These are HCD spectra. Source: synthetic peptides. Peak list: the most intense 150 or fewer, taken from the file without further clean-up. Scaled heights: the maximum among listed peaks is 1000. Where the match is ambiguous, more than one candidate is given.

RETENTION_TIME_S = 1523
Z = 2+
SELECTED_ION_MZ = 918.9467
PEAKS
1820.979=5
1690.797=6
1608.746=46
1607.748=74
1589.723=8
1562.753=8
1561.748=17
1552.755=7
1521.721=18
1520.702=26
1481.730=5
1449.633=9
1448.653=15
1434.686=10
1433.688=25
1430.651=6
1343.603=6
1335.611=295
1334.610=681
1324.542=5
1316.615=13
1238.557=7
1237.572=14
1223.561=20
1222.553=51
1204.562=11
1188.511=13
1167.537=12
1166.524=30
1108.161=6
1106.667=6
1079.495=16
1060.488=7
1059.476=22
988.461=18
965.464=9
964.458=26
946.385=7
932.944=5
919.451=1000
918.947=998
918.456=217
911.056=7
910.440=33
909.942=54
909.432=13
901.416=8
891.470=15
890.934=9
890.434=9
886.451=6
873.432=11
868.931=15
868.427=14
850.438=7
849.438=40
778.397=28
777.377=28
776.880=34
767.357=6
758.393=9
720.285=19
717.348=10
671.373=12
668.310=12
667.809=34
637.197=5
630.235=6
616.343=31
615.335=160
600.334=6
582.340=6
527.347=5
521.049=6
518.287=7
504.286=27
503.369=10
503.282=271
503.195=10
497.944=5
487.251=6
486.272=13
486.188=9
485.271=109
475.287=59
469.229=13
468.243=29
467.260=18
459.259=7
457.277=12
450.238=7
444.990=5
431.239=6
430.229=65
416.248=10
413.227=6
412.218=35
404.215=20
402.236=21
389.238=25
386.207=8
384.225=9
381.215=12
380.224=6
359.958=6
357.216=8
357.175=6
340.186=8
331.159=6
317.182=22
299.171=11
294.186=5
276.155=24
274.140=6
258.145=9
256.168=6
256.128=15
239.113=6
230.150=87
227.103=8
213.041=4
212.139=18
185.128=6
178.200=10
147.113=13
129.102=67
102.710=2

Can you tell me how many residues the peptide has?
Residues: 17.

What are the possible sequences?
TKSSVPASDDAYPEIEK, confident, 99%

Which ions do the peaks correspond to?
ion	m/z
parent 2+ iso1	919.451
parent 2+	918.947
y(12)	1334.610
y(12) iso1	1335.611
b(5)	503.282
y(5)	615.335
b(5)-H2O	485.271
b(2)	230.150
y(15)	1607.748
y(1)-H2O	129.102
a(5)	475.287
parent-H2O 2+	909.942
b(12)	1222.553
y(15) iso1	1608.746
y(7)	849.438
y(12) 2+	667.809
parent-H2O 2+ iso1	910.440
y(5) iso1	616.343
y(10)	1166.524
y(6)	778.397
b(5) iso1	504.286
y(14)	1520.702
y(8)	964.458
y(3)	389.238
y(13)	1433.688
y(2)	276.155
b(3)	317.182
int. KSSV	402.236
b(12) iso1	1223.561
b(4)	404.215
b(10)	988.461
b(2)-H2O	212.139
b(15)	1561.748
y(9)	1079.495
b(14)	1448.653
int. PAS	256.128
y(16) 2+ iso1	868.931
y(16) 2+	868.427
y(11)	1237.572
y(12)-H2O	1316.615
int. PEIE	469.229
b(5)-H2O iso1	486.272
y(1)	147.113
y(12) 2+ iso1	668.310
y(10) iso1	1167.537
b(7)	671.373
b(3)-H2O	299.171
b(12)-H2O	1204.562
b(9)	873.432
y(13) iso1	1434.686
y(13) 2+	717.348
b(8)	758.393
y(8) iso1	965.464
y(2)-H2O	258.145
b(4)-H2O	386.207
b(15) iso1	1562.753
y(15)-H2O	1589.723
int. PE	227.103
int. PEI	340.186
y(7) iso1	850.438
y(4)	518.287
b(14)-H2O	1430.651
b(6)	600.334
int. SSV	274.140
b(16)	1690.797